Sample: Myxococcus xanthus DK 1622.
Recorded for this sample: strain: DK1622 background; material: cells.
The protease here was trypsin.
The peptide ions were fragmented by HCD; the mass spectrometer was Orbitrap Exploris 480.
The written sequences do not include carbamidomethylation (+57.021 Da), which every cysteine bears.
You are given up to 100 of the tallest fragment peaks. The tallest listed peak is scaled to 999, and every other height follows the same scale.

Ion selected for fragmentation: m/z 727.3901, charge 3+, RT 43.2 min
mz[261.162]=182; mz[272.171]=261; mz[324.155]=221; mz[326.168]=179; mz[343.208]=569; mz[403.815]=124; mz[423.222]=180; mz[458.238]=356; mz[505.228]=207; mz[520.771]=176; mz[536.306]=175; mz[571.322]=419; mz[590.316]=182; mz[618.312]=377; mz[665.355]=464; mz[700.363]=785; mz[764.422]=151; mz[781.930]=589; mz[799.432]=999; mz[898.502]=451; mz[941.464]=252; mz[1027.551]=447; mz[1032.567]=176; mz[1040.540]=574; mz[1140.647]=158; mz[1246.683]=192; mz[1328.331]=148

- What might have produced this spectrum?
  FLEDLPPEVIEVVELDAPR
Confidence in the match: very high, 99%
Other contenders: -

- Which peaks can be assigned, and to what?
  y2 at 272.17 | y3 at 343.21 | y4 at 458.24 | y5 at 571.32 | y6 at 700.36 | y7 at 799.43 | y8 at 898.50 | y9 at 1027.55 | y10 at 1140.65 | y14^2 at 781.93 | b2 at 261.16 | b4 at 505.23 | b5 at 618.31 | b8 at 941.46 | b9 at 1040.54 | a5 at 590.32 | int. PPE at 324.16 | int. DLPP at 423.22 | int. PPEVI at 536.31 | int. PPEVIE at 665.36